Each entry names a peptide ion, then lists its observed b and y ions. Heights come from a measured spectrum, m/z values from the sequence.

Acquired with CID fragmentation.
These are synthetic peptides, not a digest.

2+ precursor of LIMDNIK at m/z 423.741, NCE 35
147.113, 46 = y1;
227.175, 288 = b2;
245.137, 10 = y4^2;
260.197, 22 = y2;
358.216, 39 = b3;
367.199, 28 = y6^2;
374.240, 25 = y3;
473.243, 20 = b4;
489.267, 60 = y4;
587.286, 57 = b5;
620.307, 999 = y5;
700.370, 32 = b6;
733.391, 62 = y6

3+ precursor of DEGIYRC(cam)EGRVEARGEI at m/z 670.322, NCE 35
245.077, 49 = b2;
261.145, 10 = y2;
273.156, 2 = y5^2;
302.098, 70 = b3;
318.166, 6 = y3;
387.211, 37 = y7^2;
415.182, 23 = b4;
447.692, 12 = b7^2;
465.262, 19 = y8^2;
474.267, 21 = y4;
493.773, 999 = y9^2;
512.214, 36 = b8^2;
540.724, 52 = b9^2;
545.304, 241 = y5;
558.294, 29 = y10^2;
578.246, 32 = b5;
618.775, 161 = b10^2;
638.309, 327 = y11^2;
674.347, 25 = y6;
716.360, 28 = y12^2;
732.830, 312 = b12^2;
734.347, 78 = b6;
768.349, 99 = b13^2;
773.415, 143 = y7;
797.891, 37 = y13^2;
846.400, 47 = b14^2;
854.433, 35 = y14^2;
874.910, 308 = b15^2;
894.377, 48 = b7;
929.516, 30 = y8;
947.465, 24 = y16^2;
986.538, 7 = y9;
1023.420, 280 = b8;
1080.442, 37 = b9;
1115.580, 5 = y10;
1275.611, 1 = y11

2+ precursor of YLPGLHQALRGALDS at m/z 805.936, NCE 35
277.155, 5 = b2;
334.161, 2 = y3;
374.207, 1 = b3;
405.198, 10 = y4;
405.219, 10 = b7^2;
431.229, 7 = b4;
462.219, 4 = y5;
465.754, 3 = y9^2;
497.279, 1 = b9^2;
534.283, 22 = y10^2;
544.313, 20 = b5;
575.330, 7 = b10^2;
590.825, 6 = y11^2;
603.841, 5 = b11^2;
618.321, 27 = y6;
619.336, 12 = y12^2;
639.359, 62 = b12^2;
667.862, 999 = y13^2;
681.372, 26 = b6;
695.901, 86 = b13^2;
724.404, 19 = y14^2;
731.405, 17 = y7;
753.415, 203 = b14^2;
809.430, 1 = b7;
880.468, 10 = b8;
930.500, 46 = y9;
993.552, 18 = b9;
1067.559, 74 = y10;
1149.653, 18 = b10;
1180.643, 6 = y11;
1206.674, 1 = b11;
1237.665, 12 = y12;
1277.711, 5 = b12;
1334.718, 50 = y13;
1390.795, 1 = b13

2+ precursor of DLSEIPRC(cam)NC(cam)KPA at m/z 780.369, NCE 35
229.118, 46 = b2;
315.203, 28 = y3;
316.150, 50 = b3;
375.157, 1 = y6^2;
406.219, 3 = b7^2;
445.193, 253 = b4;
453.208, 12 = y7^2;
475.233, 21 = y4;
486.234, 6 = b8^2;
501.734, 81 = y8^2;
543.256, 6 = b9^2;
558.276, 347 = y9^2;
558.277, 347 = b5;
589.276, 13 = y5;
622.797, 53 = y10^2;
623.271, 71 = b10^2;
655.330, 28 = b6;
666.313, 243 = y11^2;
687.319, 80 = b11^2;
722.855, 413 = y12^2;
735.845, 296 = b12^2;
749.307, 36 = y6;
811.431, 60 = b7;
905.408, 41 = y7;
971.461, 58 = b8;
1002.461, 999 = y8;
1085.504, 126 = b9;
1115.545, 97 = y9;
1244.587, 26 = y10;
1245.535, 263 = b10;
1331.620, 26 = y11;
1373.630, 497 = b11;
1444.703, 1 = y12